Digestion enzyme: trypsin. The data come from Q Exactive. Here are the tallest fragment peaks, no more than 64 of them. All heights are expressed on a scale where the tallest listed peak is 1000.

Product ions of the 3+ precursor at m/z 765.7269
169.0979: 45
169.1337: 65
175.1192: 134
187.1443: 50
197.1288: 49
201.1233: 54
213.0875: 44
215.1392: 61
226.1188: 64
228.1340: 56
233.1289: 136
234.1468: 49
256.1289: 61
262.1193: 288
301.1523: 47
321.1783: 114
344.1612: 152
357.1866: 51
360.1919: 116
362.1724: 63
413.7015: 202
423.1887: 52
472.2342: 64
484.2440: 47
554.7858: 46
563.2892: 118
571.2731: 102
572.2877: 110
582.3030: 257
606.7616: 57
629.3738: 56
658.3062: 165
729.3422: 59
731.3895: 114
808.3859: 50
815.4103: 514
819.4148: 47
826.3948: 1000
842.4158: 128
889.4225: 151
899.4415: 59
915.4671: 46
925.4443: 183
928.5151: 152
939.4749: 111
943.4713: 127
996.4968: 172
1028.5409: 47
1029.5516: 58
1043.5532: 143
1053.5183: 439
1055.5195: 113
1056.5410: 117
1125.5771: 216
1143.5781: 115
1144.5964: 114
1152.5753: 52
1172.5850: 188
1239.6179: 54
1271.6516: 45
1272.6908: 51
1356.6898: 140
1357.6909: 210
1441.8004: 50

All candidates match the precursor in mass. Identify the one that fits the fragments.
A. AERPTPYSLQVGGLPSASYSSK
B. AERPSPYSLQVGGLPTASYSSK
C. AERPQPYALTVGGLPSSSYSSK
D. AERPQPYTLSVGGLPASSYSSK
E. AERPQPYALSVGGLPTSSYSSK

Answer: D
Series b and y, matched ions: 16 for A, 5 for B, 8 for C, 22 for D and 8 for E.

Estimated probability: 99%
Ions assigned: 826.3948 (y8) | 1053.5183 (y11) | 582.3030 (b5) | 1125.5771 (b10-H2O) | 1357.6909 (b13 iso1) | 413.7015 (y8²⁺) | 925.4443 (b8-H2O) | 996.4968 (y10) | 658.3062 (y6) | 344.1612 (int PYT-H2O) | 1356.6898 (b13) | 842.4158 (b7) | 943.4713 (b8) | 563.2892 (b10-H2O²⁺) | 1056.5410 (b9) | 1143.5781 (b10) | 321.1783 (y3) | 939.4749 (y9) | 572.2877 (b10²⁺) | 571.2731 (y5) | 472.2342 (b8²⁺) | 226.1188 (int PQ) | 362.1724 (int PYT) | 215.1392 (int TL) | 256.1289 (int PAS) | 729.3422 (y7) | 228.1340 (int GGL) | 201.1233 (int LS) | 1239.6179 (y13) | 1152.5753 (y12) | 357.1866 (b3) | 187.1443 (int TL-CO) | 808.3859 (y8-H2O) | 197.1288 (int TL-H2O) | 234.1468 (y2) | 484.2440 (y4) | 301.1523 (int SVGG) | 915.4671 (a8) | 169.0979 (int PA)